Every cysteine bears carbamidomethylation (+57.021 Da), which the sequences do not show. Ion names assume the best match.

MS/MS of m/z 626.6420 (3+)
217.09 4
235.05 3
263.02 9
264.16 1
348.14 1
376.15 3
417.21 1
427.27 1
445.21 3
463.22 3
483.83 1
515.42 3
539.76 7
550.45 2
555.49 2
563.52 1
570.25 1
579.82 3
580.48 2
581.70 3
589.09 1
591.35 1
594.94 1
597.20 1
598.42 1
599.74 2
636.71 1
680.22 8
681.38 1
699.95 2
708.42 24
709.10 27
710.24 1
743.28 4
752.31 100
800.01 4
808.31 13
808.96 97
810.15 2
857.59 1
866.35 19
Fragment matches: 515.42 -> y8^2, 579.82 -> y9^2, 708.42 -> y12^2, 752.31 -> y13^2, 808.31 -> y14^2, 866.35 -> y15^2, 263.02 -> b2, 376.15 -> b3, 463.22 -> b4, 235.05 -> a2
Proposed sequence: FDISGSLEGYMDFLKR
Match confidence: confident, 99%
Modifications: none | Chemical formula: C85H128N20O26S | Calculated mass: 1876.9029 Da | Precursor error: +0.7 ppm | Matched intensity: 49% | Cleavages seen: 6 of 15 | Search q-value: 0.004 | Species: Gallus gallus | Observed mass: 1876.904 Da | Residues the ladder does not order: G5-L7, G9-R16

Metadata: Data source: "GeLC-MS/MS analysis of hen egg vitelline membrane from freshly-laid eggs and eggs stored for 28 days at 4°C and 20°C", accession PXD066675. Source organism: Gallus gallus. Recorded for this sample: strain: Lohmann Tradition laying hens; material: egg vitelline membrane; time: 0 days (freshly laid); treatment: none (freshly laid). The digesting enzyme was trypsin. Recorded on LTQ Orbitrap Velos. Fragments were measured at unit resolution, so match them within 0.5 m/z.